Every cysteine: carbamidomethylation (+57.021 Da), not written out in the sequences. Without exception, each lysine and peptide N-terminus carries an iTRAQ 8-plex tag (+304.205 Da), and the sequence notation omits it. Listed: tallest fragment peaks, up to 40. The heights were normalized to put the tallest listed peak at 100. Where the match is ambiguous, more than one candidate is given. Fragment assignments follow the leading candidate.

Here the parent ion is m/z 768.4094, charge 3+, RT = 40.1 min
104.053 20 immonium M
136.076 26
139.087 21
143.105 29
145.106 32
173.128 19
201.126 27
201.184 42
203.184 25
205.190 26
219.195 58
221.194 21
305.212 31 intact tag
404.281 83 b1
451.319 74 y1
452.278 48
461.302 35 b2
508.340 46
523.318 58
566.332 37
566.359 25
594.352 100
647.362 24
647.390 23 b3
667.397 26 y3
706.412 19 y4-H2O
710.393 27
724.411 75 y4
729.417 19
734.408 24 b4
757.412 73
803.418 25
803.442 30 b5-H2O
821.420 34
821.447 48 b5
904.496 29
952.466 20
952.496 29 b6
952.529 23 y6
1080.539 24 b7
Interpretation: VGWSSMQASLDLGTDK, 99%
Mods: only the fixed ones
Formula: C86[13C]14H163N25[15N]2O32S
Theoretical neutral mass: 2302.2089 Da
Mass error: -1.1 ppm
Share of listed intensity explained: 39%
Backbone bonds with an ion: 11 of 15
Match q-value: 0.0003
Protein's organism: Felis catus

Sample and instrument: The biological material was derived from Felis catus. Sample conditions: time: 7 days post-infection. Proteins were subjected to digestion with trypsin. Measured on TripleTOF 5600.